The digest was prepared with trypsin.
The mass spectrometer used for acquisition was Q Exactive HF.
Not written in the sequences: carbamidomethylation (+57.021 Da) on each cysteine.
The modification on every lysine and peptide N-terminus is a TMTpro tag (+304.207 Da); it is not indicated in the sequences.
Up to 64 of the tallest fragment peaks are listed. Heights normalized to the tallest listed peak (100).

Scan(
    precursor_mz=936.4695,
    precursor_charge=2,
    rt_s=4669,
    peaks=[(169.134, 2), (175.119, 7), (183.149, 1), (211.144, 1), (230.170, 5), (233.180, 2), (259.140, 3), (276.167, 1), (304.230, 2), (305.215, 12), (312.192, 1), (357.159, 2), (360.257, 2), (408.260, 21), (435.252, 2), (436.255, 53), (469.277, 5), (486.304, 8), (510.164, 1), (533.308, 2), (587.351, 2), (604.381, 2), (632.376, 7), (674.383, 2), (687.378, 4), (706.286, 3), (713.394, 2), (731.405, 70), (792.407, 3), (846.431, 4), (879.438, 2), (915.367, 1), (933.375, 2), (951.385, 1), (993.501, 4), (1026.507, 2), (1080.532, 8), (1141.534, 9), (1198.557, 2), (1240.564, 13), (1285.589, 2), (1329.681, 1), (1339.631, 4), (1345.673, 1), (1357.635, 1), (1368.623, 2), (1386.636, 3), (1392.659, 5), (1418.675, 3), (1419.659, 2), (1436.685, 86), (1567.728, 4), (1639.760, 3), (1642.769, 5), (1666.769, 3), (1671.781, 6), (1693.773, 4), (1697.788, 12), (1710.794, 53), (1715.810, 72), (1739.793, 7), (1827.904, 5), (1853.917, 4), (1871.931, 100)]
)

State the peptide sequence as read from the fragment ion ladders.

Precursor m/z 936.4695 at 2+ works out to 1870.924 Da neutral mass.

y series from the C-terminal end, starting value H2O + H+ (19.018):
y1 175.119: +156.101 = R
y2 276.167: +101.048 = T
y4 486.304: +210.137 = a mass that would fit L/I + P
y5 587.351: +101.047 = T
y6 674.383: +87.032 = S
y7 731.405: +57.022 = G
y8 846.431: +115.026 = tentatively D
y9 993.501: +147.070 = F
y10 1080.532: +87.031 = S
y11 1240.564: +160.032 = C(+57.02)
y12 1339.631: +99.067 = V
y13 1436.685: +97.054 = P
End of the y ladder to MH+: 435.25 = M with the terminal +304.21

b series (read from the N-terminus; start 1.007, a proton):
b1 436.255: +435.248 = M with the terminal +304.21
b2 533.308: +97.053 = P
b3 632.376: +99.068 = V
b4 792.407: +160.031 = C(+57.02)
b5 879.438: +87.031 = S
b6 1026.507: +147.069 = F
b7 1141.534: +115.027 = tentatively D
b8 1198.557: +57.023 = G
b9 1285.589: +87.032 = S
b10 1386.636: +101.047 = T

Result: MPVCSF<115.027>GST<210.137>TR, incomplete where a mass is shown.

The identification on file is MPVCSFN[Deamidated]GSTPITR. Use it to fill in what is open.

115.027 = N[Deamidated] (calculated 115.027)
210.137 = PI (calculated 210.137)
The whole peptide comes to 1870.924 Da, against 1870.924 measured.

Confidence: very strong, 99%
Matched peaks:
175.12,y1
183.15,int. PI-28
211.14,int. PI
259.14,y2-17
276.17,y2
305.22,whole tag
312.19,int. TPI
357.16,int. PVC
408.26,a1
436.26,b1
469.28,y4-17
486.30,y4
510.16,int. CSFN[Deamidated]
533.31,b2
587.35,y5
604.38,a3
632.38,b3
674.38,y6
706.29,int. PVCSFN[Deamidated]
713.39,y7-18
731.41,y7
792.41,b4
846.43,y8
879.44,b5
993.50,y9
1026.51,b6
1080.53,y10
1141.53,b7
1198.56,b8
1240.56,y11
1285.59,b9
1339.63,y12
1368.62,b10-18
1386.64,b10
1418.68,y13-18
1419.66,y13-17
1436.69,y13
1871.93,parent